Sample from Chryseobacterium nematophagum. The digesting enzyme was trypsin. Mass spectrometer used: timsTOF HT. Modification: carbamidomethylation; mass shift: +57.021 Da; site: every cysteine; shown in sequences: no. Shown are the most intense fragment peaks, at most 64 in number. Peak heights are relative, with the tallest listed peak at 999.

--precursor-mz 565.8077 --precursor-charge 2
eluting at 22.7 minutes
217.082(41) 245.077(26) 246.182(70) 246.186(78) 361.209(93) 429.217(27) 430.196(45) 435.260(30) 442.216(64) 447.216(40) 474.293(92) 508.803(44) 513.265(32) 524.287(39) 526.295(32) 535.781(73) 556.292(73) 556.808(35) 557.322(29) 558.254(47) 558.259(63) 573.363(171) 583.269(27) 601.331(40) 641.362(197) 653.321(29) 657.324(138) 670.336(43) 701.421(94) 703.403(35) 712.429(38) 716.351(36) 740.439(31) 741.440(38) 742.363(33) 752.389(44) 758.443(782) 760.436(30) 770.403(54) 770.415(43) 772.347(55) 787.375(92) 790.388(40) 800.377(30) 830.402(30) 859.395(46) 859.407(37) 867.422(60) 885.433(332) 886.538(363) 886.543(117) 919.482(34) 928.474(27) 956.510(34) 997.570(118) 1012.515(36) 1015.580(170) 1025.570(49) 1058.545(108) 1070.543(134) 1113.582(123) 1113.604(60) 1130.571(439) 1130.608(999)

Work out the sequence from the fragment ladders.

The neutral mass calculated from the precursor m/z 565.8077 and charge 2+ is 1129.601 Da.

Series: y; read from: C-terminus; start: water plus a proton (19.018):
y2 246.182: +227.164 = perhaps K + V (order unknown)
y3 361.209: +115.027 = D
y4 474.293: +113.084 = L/I
y5 573.363: +99.070 = V
y6 701.421: +128.058 = Q
y7 758.443: +57.022 = G
y8 886.538: +128.095 = K
y9 1015.580: +129.042 = E
Delta mass, final y ion to intact peptide (MH+): 115.03 = D

For the b series, read from the N-terminus and start from a proton (1.007):
b2 245.077: +244.070 = perhaps D + E, or M(+15.99) + P (order unknown)
b4 430.196: +185.119 = perhaps G + K (order unknown)
b5 558.254: +128.058 = Q
b6 657.324: +99.070 = V
b7 770.403: +113.079 = L/I
b8 885.433: +115.030 = D
Whole peptide (MH+, less water) minus the last b ion: 227.16 = perhaps K + V (order unknown)

Together the steps give DEKGQVLD[227.164], with each open stretch written as its mass. Each L may be isoleucine.

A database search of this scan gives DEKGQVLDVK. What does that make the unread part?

The gap of 227.164 is VK, calculated 227.163.
The whole peptide comes to 1129.598 Da, against 1129.601 measured.

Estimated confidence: 99%
Fragment assignments: [(217.08, "a2"), (245.08, "b2"), (246.18, "y2"), (361.21, "y3"), (430.20, "b4"), (435.26, "y8-NH3++"), (474.29, "y4"), (556.81, "precursor-H2O++"), (558.25, "b5"), (573.36, "y5"), (657.32, "b6"), (701.42, "y6"), (740.44, "y7-H2O"), (752.39, "b7-H2O"), (758.44, "y7"), (770.40, "b7"), (867.42, "b8-H2O"), (885.43, "b8"), (886.54, "y8"), (997.57, "y9-H2O"), (1015.58, "y9"), (1130.61, "precursor")]